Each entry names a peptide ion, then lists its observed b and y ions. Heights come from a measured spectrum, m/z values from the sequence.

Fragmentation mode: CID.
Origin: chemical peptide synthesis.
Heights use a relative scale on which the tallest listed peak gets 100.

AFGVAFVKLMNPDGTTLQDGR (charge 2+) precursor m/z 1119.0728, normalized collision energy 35
347.167 3 y_3
375.203 4 b_4
446.240 5 b_5
475.226 4 y_4
530.257 2 y_10 2+
587.278 2 y_11 2+
588.310 3 y_5
593.308 13 b_6
638.350 1 b_12 2+
689.358 5 y_6
692.377 12 b_7
695.863 1 b_13 2+
709.341 2 y_13 2+
724.374 1 b_14 2+
773.388 9 y_14 2+
774.898 1 b_15 2+
790.405 7 y_7
820.472 4 b_8
822.922 7 y_15 2+
825.421 1 b_16 2+
847.427 97 y_8
881.963 1 b_17 2+
896.457 10 y_16 2+
931.975 7 y_17 2+
933.556 36 b_9
962.454 9 y_9
981.509 6 y_18 2+
1003.506 3 b_19 2+
1010.020 13 y_19 2+
1032.017 1 b_20 2+
1059.506 100 y_10
1064.596 40 b_10
1083.554 5 y_20 2+
1173.549 64 y_11
1178.639 40 b_11
1275.692 3 b_12
1304.590 61 y_12
1390.719 43 b_13
1417.674 69 y_13
1447.740 4 b_14
1545.769 45 y_14
1548.788 1 b_15
1644.837 12 y_15
1649.836 3 b_16
1762.920 3 b_17
1791.906 6 y_16
1862.943 2 y_17
1890.978 1 b_18
1962.011 1 y_18

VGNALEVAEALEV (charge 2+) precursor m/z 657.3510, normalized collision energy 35
247.129 21 y_2
271.140 1 b_3
342.177 5 b_4
360.213 9 y_3
431.250 23 y_4
455.261 17 b_5
560.293 40 y_5
584.304 53 b_6
631.330 91 y_6
683.372 66 b_7
730.398 41 y_7
754.409 45 b_8
859.441 23 y_8
883.452 49 b_9
954.489 46 b_10
972.525 4 y_9
1043.562 1 y_10
1067.573 100 b_11
1196.616 33 b_12
1214.626 1 y_12

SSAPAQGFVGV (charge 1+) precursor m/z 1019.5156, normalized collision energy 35
343.161 1 b_4
414.198 2 b_5
421.245 1 y_4
478.266 1 y_5
542.257 4 b_6
599.278 2 b_7
606.325 9 y_6
677.362 3 y_7
746.347 16 b_8
774.414 100 y_8
845.415 79 b_9
845.452 79 y_9
902.437 15 b_10
932.484 1 y_10

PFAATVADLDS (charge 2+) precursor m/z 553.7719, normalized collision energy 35
221.077 13 y_2
245.128 7 b_2
316.166 13 b_3
334.161 6 y_3
387.203 12 b_4
449.188 62 y_4
488.250 22 b_5
520.225 72 y_5
587.319 100 b_6
619.293 15 y_6
658.356 51 b_7
720.341 9 y_7
773.383 34 b_8
791.378 5 y_8
862.415 2 y_9
886.467 43 b_9
1001.494 24 b_10

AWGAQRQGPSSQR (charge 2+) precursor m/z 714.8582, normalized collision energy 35
258.124 26 b_2
303.178 9 y_2
315.145 28 b_3
316.162 6 y_6 2+
380.191 2 y_7 2+
386.182 10 b_4
390.210 11 y_3
428.215 2 b_8 2+
458.241 10 y_8 2+
477.242 7 y_4
514.241 11 b_5
520.257 1 b_10 2+
522.271 9 y_9 2+
557.789 17 y_10 2+
574.294 46 y_5
586.300 28 y_11 2+
627.802 8 b_12 2+
631.316 100 y_6
670.342 82 b_6
679.340 31 y_12 2+
759.374 66 y_7
798.401 30 b_7
855.422 44 b_8
915.476 4 y_8
952.475 6 b_9
1039.507 13 b_10
1043.534 1 y_9
1114.571 3 y_10
1126.539 13 b_11
1171.593 2 y_11
1254.597 44 b_12

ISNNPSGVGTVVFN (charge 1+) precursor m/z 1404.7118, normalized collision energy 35
429.209 5 b_4
613.294 5 b_6
735.404 25 y_7
769.384 52 b_8
792.425 18 y_8
826.405 30 b_9
879.457 5 y_9
927.453 7 b_10
976.510 79 y_10
1026.521 96 b_11
1090.553 44 y_11
1125.590 100 b_12
1204.596 14 y_12
1272.658 97 b_13
1291.628 6 y_13

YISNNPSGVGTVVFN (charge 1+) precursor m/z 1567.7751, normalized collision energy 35
579.314 1 y_5
592.273 4 b_5
636.335 1 y_6
689.325 1 b_6
735.404 6 y_7
776.357 3 b_7
792.425 15 y_8
833.379 2 b_8
879.457 10 y_9
932.447 71 b_9
976.510 99 y_10
989.469 10 b_10
1090.516 21 b_11
1090.553 21 y_11
1189.585 100 b_12
1204.596 8 y_12
1288.653 96 b_13
1291.628 34 y_13
1435.722 99 b_14

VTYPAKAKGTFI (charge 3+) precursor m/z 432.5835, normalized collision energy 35
132.102 1 y_1
201.123 8 b_2
279.170 1 y_2
283.171 1 y_5 2+
330.689 1 b_6 2+
364.187 1 b_3
366.208 1 b_7 2+
382.737 1 y_7 2+
418.255 1 y_8 2+
437.239 1 y_4
461.239 1 b_4
466.782 15 y_9 2+
509.290 1 b_10 2+
532.277 1 b_5
548.313 100 y_10 2+
565.334 1 y_5
582.824 6 b_11 2+
598.837 39 y_11 2+
636.372 1 y_6
660.372 1 b_6
731.409 1 b_7
764.466 1 y_7
835.504 1 y_8
859.504 1 b_8
916.525 1 b_9
932.556 1 y_9

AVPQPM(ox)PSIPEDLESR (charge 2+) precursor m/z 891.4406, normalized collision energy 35
262.151 1 y_2
268.166 1 b_3
391.194 1 y_3
396.224 1 b_4
479.746 1 y_8 2+
493.277 1 b_5
504.278 2 y_4
523.262 1 y_9 2+
571.788 1 y_10 2+
619.305 1 y_5
640.312 1 b_6
645.306 1 y_11 2+
693.832 25 y_12 2+
737.365 1 b_7
748.347 1 y_6
757.861 1 y_13 2+
806.388 100 y_14 2+
824.397 1 b_8
845.400 15 y_7
855.922 1 y_15 2+
937.481 7 b_9
958.484 1 y_8
1034.534 1 b_10
1045.516 1 y_9
1142.569 13 y_10
1163.577 1 b_11
1278.604 1 b_12
1289.604 1 y_11
1386.657 19 y_12
1391.688 1 b_13
1514.716 1 y_13
1520.730 1 b_14
1607.762 1 b_15
1611.768 1 y_14

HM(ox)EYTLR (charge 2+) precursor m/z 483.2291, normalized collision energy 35
175.119 23 y_1
285.102 31 b_2
288.203 18 y_2
289.107 2 b_4 2+
339.631 1 b_5 2+
341.182 4 y_5 2+
389.251 12 y_3
396.173 10 b_6 2+
414.144 16 b_3
414.700 16 y_6 2+
552.314 29 y_4
577.208 6 b_4
678.255 5 b_5
681.357 100 y_5
791.339 13 b_6
828.392 69 y_6

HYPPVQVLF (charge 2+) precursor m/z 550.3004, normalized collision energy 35
166.086 1 y_1
248.121 1 b_4 2+
279.170 5 y_2
301.130 1 b_2
361.685 2 b_6 2+
378.239 1 y_3
411.219 36 b_7 2+
467.761 100 b_8 2+
495.235 1 b_4
506.297 2 y_4
594.303 1 b_5
605.366 1 y_5
702.419 1 y_6
722.362 3 b_6
799.471 1 y_7
821.430 11 b_7
934.515 5 b_8
962.535 1 y_8

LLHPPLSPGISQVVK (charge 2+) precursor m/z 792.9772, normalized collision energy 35
227.175 1 b_2
246.181 1 y_2
345.250 1 y_3
364.234 33 b_3
414.253 1 y_8 2+
428.258 1 b_8 2+
461.287 1 b_4
473.308 1 y_4
513.311 1 b_10 2+
514.311 1 y_10 2+
556.827 1 b_11 2+
558.340 1 b_5
560.340 3 y_5
562.837 1 y_11 2+
611.364 50 y_12 2+
620.856 1 b_12 2+
671.424 9 b_6
673.424 1 y_6
679.893 50 y_13 2+
719.924 3 b_14 2+
730.446 1 y_7
736.435 2 y_14 2+
758.456 6 b_7
827.499 8 y_8
855.509 1 b_8
912.530 1 b_9
914.531 4 y_9
1025.614 3 b_10
1027.615 1 y_10
1112.646 1 b_11
1124.667 11 y_11
1221.720 100 y_12
1240.705 1 b_12
1339.773 2 b_13
1358.779 1 y_13
1438.842 3 b_14

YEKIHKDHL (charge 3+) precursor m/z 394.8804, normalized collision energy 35
132.102 15 y_1
211.108 1 b_3 2+
256.645 11 y_4 2+
267.650 1 b_4 2+
269.161 35 y_2
293.113 38 b_2
325.174 13 y_5 2+
336.179 27 b_5 2+
381.716 18 y_6 2+
384.188 33 y_3
400.227 11 b_6 2+
421.208 3 b_3
445.764 82 y_7 2+
457.740 21 b_7 2+
510.285 93 y_8 2+
512.283 25 y_4
526.270 100 b_8 2+
534.292 12 b_4
649.342 4 y_5
671.351 11 b_5
762.426 3 y_6
799.446 5 b_6
914.473 4 b_7